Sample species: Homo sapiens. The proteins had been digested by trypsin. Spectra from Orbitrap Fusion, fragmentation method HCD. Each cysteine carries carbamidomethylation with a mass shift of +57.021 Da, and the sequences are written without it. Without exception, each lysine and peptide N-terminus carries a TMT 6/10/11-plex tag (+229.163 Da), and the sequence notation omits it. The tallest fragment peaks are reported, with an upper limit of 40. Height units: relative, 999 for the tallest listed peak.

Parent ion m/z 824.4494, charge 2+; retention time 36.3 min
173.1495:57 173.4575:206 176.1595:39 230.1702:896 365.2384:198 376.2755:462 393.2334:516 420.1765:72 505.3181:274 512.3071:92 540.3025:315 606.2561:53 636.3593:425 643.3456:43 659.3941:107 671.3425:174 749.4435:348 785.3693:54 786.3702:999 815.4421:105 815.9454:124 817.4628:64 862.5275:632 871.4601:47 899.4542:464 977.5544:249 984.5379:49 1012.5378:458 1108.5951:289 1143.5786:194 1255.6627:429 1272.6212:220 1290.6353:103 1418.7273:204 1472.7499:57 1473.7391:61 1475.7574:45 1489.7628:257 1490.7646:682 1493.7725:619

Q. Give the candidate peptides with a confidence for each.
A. YFMDLLMEK, 99%

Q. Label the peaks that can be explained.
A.
mz,ion
376.2755,y1
505.3181,y2
636.3593,y3
749.4435,y4
862.5275,y5
977.5544,y6
1108.5951,y7
1255.6627,y8
393.2334,b1
540.3025,b2
671.3425,b3
786.3702,b4
899.4542,b5
1012.5378,b6
1143.5786,b7
1272.6212,b8
365.2384,a1
512.3071,a2
643.3456,a3
871.4601,a5
984.5379,a6
815.4421,parent-H2O^2+
230.1702,tag ion
815.9454,parent-H2O^2+ iso1

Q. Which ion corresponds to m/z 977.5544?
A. The peak at m/z 977.5544 comes from y6, that is, the last 6 residues (DLLMEK), charge 1+.

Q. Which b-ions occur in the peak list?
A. b1, b2, b3, b4, b5, b6, b7 and b8.

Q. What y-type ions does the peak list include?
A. y1, y2, y3, y4, y5, y6, y7 and y8.

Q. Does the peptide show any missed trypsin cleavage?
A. Missed sites: 0.